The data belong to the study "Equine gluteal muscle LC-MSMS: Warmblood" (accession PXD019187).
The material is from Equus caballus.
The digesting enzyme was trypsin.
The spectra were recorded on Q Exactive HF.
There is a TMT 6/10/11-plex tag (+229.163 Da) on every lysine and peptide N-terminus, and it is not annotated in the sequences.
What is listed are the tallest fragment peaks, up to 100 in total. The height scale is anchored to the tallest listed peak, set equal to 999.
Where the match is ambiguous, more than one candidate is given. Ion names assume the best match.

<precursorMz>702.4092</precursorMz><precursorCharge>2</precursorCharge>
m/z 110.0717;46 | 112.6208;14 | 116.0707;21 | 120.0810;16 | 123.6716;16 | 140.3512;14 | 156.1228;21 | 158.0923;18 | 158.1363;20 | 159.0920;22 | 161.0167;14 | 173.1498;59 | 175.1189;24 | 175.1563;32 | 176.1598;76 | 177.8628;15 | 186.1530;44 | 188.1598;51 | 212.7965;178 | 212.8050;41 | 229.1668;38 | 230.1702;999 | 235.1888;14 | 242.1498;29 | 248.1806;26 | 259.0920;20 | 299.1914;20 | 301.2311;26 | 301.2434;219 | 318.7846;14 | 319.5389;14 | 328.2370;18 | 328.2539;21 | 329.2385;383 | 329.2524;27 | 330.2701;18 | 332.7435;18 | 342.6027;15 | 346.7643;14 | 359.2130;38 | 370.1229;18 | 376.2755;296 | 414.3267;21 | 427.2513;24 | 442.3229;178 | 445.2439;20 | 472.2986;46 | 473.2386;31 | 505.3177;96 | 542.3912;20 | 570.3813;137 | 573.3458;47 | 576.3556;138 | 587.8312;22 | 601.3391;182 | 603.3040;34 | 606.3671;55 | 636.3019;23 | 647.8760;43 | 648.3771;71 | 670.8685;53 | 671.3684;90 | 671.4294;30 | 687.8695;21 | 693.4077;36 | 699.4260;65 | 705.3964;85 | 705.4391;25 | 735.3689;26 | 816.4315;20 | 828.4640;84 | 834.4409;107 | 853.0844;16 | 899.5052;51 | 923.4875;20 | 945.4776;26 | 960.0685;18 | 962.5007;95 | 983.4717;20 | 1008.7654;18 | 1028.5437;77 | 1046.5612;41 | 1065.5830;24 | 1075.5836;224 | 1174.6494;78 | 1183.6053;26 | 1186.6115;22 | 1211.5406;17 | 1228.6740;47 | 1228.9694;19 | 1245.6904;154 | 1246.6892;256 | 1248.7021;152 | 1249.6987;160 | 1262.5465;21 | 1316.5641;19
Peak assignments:
  376.28 y1
  505.32 y2
  576.36 y3
  705.40 y4
  834.44 y5
  962.50 y6
  1075.58 y7
  329.24 b1
  442.32 b2
  570.38 b3
  699.43 b4
  828.46 b5
  899.51 b6
  1028.54 b7
  816.43 y5-H2O
  945.48 y6-NH3
  473.24 y6-NH3^2
  301.24 a1
  414.33 a2
  542.39 a3
  671.43 a4
  693.41 p-H2O^2
  230.17 intact tag
ID: VLQEEAEK
Conf.: 99%
Mods: only the fixed ones
Elemental formula: C56[13C]8H108N12[15N]2O20
Calculated mass: 1402.8073 Da
Error: -2.5 ppm
Bonds covered: 7 of 7
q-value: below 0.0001
From protein: Plectin (PLEC, A0A9L0RSR0)
Taxon: Equus caballus